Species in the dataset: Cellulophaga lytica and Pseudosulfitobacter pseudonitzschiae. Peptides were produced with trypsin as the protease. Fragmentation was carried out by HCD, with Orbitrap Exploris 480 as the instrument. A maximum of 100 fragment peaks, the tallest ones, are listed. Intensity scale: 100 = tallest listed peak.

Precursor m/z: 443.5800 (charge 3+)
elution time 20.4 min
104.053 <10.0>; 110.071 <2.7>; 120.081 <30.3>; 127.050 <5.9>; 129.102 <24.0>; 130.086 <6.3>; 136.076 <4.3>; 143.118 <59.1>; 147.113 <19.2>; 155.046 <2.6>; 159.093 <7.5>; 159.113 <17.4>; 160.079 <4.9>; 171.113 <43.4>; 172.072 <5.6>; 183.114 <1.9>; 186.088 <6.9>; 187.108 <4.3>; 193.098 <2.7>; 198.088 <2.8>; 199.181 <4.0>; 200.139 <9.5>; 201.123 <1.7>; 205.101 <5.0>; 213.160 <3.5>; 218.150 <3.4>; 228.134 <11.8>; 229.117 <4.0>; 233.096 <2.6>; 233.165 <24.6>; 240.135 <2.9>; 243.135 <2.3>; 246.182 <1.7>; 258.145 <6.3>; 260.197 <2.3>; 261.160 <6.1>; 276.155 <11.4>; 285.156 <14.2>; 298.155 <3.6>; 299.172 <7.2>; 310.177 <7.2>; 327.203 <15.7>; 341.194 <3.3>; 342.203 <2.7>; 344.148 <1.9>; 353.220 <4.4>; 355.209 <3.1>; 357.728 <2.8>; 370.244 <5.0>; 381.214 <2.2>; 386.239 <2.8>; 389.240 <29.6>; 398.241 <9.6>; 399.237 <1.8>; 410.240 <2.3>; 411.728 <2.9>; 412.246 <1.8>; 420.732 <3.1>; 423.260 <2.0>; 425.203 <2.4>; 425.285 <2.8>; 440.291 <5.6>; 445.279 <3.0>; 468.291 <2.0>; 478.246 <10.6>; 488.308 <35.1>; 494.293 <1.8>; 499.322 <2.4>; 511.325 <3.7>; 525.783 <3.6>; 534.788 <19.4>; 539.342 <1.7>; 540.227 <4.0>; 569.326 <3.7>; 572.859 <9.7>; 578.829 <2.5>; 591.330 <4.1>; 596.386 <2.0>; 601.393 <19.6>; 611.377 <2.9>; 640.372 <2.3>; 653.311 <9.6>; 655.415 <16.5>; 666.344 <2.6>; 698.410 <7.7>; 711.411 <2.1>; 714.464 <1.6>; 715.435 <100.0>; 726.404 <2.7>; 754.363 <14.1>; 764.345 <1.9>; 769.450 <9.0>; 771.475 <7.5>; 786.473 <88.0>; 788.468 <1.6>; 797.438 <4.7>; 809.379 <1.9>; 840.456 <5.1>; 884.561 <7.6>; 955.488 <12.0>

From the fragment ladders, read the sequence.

Precursor neutral mass is 1327.718 Da (m/z 443.5800, charge state 3+).

For the y series, read from the C-terminus and start from water plus a proton (19.018):
y1 147.113: +128.095 = K
y2 218.150: +71.037 = A
y3 355.209: +137.059 = H
y4 468.291: +113.082 = L/I
y5 596.386: +128.095 = K
y6 711.411: +115.025 = D
y7 840.456: +129.045 = E
y8 955.488: +115.032 = D
From: last y ion; to: whole peptide (MH+); difference: 373.24 = a gap, left open

Sequence with mass gaps: [gap 373.24]DEDKLHAK. Leu and Ile weigh the same, so both are written L.

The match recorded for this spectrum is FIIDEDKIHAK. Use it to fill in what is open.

Gap 373.24 -> FII (373.237)
Total: 1327.714 Da calculated, 1327.718 Da from the precursor.

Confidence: 99%
Labelled peaks: y(1) at 147.11, y(2) at 218.15, y(3) at 355.21, y(4) at 468.29, y(5) at 596.39, y(6) at 711.41, y(7) at 840.46, y(7)^2 at 420.73, y(8) at 955.49, y(8)^2 at 478.25, y(9)^2 at 534.79, y(10)^2 at 591.33, b(2) at 261.16, y(1)-18 at 129.10, y(1)-17 at 130.09, y(2)-18 at 200.14, y(2)-17 at 201.12, y(7)-18^2 at 411.73, y(9)-18^2 at 525.78, a(2) at 233.17, Imm-H at 110.07, Imm-F at 120.08
Likely also present: VANIVLEK [z=2] - b(2) at 171.11, y(2) at 276.16, b(3) at 285.16, y(3) at 389.24, b(4) at 398.24, y(4) at 488.31, y(5) at 601.39, y(6) at 715.44, y(7) at 786.47